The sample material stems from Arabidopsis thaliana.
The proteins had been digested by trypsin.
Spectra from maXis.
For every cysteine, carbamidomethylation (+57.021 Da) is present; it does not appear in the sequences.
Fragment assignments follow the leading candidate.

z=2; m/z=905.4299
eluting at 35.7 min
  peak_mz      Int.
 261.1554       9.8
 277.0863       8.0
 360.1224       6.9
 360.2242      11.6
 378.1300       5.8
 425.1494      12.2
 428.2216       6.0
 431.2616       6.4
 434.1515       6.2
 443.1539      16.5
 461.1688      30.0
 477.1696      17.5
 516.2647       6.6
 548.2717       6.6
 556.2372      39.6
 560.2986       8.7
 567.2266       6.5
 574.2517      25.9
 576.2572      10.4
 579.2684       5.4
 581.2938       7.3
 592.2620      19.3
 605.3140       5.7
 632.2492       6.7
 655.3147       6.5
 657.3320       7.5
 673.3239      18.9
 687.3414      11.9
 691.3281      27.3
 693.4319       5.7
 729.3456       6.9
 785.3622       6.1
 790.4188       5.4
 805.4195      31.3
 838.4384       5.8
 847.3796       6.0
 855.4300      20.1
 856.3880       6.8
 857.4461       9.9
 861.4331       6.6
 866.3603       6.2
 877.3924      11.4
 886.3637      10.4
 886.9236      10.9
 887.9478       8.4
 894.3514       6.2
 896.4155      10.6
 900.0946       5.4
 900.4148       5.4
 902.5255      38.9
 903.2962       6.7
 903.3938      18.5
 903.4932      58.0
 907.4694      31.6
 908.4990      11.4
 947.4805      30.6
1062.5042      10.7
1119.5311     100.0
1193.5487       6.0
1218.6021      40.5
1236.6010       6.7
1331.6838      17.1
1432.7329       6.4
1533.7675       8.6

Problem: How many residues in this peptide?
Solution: A total of 17 residues.

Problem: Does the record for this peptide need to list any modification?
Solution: Yes, it carries oxidation on M2.

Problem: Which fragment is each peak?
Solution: 261.1554 = y2; 360.2242 = y3; 431.2616 = y4; 560.2986 = y5; 947.4805 = y9; 1062.5042 = y10; 1119.5311 = y11; 1218.6021 = y12; 1331.6838 = y13; 1432.7329 = y14; 1533.7675 = y15; 277.0863 = b2; 378.1300 = b3; 592.2620 = b5; 691.3281 = b6; 657.3320 = y13-H2O++; 360.1224 = b3-H2O; 461.1688 = b4-H2O; 574.2517 = b5-H2O; 673.3239 = b6-H2O; 896.4155 = p-H2O++

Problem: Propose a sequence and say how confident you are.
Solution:
  EM[Oxidation]TTIVGDGTTQEAVNK [99%]

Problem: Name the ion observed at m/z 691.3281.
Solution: The signal at m/z 691.3281 is annotated b6: the first 6 residues (EMTTIV), charge 1+.

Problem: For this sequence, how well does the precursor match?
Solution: Error -0.5 ppm vs. calculated m/z 905.4304.